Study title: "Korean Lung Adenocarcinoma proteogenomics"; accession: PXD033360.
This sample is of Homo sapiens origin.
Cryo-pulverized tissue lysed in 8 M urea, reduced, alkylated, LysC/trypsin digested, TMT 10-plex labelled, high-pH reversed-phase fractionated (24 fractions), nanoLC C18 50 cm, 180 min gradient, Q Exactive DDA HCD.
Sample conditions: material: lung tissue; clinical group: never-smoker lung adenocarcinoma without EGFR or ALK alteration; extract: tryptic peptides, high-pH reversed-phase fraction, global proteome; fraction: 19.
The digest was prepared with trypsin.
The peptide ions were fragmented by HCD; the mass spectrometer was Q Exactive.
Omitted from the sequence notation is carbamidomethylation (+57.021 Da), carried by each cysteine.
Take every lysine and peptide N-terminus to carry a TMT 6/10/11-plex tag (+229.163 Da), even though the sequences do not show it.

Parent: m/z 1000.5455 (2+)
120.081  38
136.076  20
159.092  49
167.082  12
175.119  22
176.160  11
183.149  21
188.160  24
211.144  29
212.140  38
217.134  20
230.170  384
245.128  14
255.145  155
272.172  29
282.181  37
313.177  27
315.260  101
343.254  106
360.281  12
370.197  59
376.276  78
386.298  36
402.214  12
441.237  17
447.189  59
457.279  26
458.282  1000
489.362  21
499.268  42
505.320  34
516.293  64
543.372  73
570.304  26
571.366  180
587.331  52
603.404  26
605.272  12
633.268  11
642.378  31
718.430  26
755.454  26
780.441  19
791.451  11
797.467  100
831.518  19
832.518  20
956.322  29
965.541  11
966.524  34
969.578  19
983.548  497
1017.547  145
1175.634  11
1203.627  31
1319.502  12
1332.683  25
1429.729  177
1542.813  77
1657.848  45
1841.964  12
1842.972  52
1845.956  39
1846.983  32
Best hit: IDIPSFDWPIAPFPR (0.99)
Error: -0.3 ppm
Share of listed intensity explained: 83%
Bond coverage: 11 of 14
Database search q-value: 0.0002
Protein: 4-aminobutyrate aminotransferase, mitochondrial (ABAT, P80404)
Protein positions: 236-250
Neutral mass: 1999.076 Da
Order not fixed by the main ion series: F6-D7, P9-I10, P12-F13
Matched peaks:
458.282,b2
983.548,y8
230.170,cleaved tag
571.366,b3
1429.729,y12
255.145,y2-NH3
1017.547,b7
343.254,b1
315.260,a1
797.467,y7
1542.813,y13
543.372,a3
516.293,y4
447.189,int PSFD
587.331,y5
159.092,W immonium
1657.848,y14
499.268,y4-NH3
120.081,F immonium
282.181,int PIA
966.524,y8-NH3
1203.627,b8
211.144,int IP
272.172,y2
755.454,b5
570.304,y5-NH3
1332.683,y11
175.119,y1
183.149,int IP-CO
217.134,int PF-CO
780.441,y7-NH3
245.128,int PF
402.214,y3-NH3
633.268,int PSFDW
1175.634,a8